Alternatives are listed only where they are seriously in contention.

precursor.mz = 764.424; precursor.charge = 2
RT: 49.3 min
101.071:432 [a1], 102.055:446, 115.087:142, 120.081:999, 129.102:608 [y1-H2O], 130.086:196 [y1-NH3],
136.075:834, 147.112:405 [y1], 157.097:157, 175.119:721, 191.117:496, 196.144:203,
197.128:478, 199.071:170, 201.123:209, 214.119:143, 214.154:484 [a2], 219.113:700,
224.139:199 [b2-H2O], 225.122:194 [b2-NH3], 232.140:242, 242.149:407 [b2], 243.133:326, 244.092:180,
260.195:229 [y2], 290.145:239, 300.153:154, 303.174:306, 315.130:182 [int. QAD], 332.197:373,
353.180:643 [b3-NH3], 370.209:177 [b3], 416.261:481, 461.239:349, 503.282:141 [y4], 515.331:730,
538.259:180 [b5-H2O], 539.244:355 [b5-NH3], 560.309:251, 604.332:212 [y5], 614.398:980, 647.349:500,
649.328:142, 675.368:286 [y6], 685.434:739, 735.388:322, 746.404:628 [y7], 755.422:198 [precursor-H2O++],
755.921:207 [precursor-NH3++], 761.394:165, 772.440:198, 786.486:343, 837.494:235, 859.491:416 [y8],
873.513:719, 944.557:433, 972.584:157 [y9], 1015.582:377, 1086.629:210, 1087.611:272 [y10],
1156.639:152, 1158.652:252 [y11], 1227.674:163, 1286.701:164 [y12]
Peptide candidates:
1. QLQADILAATQN[Deamidated]LK, probability 0.60
2. QLQADILAATQ[Deamidated]NLK, probability 0.35
Protein: Transmembrane protein 119 (TMEM119, Q4V9L6) | Residues: 171-184 | Taxon: Homo sapiens | Neutral mass: 1526.833 Da

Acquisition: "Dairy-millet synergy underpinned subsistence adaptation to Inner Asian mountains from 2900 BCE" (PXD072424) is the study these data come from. Biological source: Homo sapiens. Experimental condition: material: dental calculus; extract: EDTA demineralization, FASP tryptic digest. Digestion enzyme: trypsin. Data acquired on Q Exactive HF.